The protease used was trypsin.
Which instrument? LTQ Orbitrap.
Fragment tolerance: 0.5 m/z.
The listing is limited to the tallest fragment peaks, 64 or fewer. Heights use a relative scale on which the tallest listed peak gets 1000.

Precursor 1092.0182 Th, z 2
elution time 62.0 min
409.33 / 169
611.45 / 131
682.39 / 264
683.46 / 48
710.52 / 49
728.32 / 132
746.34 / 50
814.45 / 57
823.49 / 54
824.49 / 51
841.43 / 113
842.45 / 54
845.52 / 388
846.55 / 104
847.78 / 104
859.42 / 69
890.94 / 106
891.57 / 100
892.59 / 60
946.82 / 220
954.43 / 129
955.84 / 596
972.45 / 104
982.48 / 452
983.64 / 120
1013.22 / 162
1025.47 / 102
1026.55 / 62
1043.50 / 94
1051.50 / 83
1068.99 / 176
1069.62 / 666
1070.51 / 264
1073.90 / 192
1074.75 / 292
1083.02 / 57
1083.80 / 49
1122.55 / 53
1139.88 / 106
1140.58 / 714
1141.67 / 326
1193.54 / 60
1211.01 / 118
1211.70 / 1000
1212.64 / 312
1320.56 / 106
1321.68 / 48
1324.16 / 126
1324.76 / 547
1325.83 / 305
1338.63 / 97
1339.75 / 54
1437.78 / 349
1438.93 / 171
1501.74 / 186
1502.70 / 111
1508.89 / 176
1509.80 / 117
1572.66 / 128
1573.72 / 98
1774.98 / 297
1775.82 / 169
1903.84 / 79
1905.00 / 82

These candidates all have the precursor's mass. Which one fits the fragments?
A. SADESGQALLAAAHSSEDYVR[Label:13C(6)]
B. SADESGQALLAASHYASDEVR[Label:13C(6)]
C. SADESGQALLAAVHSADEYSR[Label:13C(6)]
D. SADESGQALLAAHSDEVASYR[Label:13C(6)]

Candidate B, SADESGQALLAASHYASDEVR[Label:13C(6)]. Ion types: b and y; matched: 15 for A, 24 for B, 14 for C and 17 for D.

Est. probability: 0.99
Peak annotations: 409.33 y3+; 611.45 y5+; 682.39 y6+; 845.52 y7+; 982.48 y8+; 1069.62 y9+; 1140.58 y10+; 1211.70 y11+; 1324.76 y12+; 1437.78 y13+; 1508.89 y14+; 890.94 y17++; 955.84 y18++; 1013.22 y19++; 746.34 b8+; 859.42 b9+; 972.45 b10+; 1043.50 b11+; 1338.63 b14+; 1501.74 b15+; 1774.98 b18+; 1903.84 b19+; 1051.50 y9-H2O+; 1122.55 y10-H2O+; 1193.54 y11-H2O+; 710.52 y13-H2O++; 728.32 b8-H2O+; 841.43 b9-H2O+; 1025.47 b11-H2O+; 1083.02 parent-H2O++; 683.46 y6+ isotope; 846.55 y7+ isotope; 983.64 y8+ isotope; 1070.51 y9+ isotope; 1141.67 y10+ isotope; 1212.64 y11+ isotope; 1325.83 y12+ isotope; 1339.75 b14+ isotope; 1438.93 y13+ isotope; 1502.70 b15+ isotope; 1509.80 y14+ isotope; 1775.82 b18+ isotope; 1905.00 b19+ isotope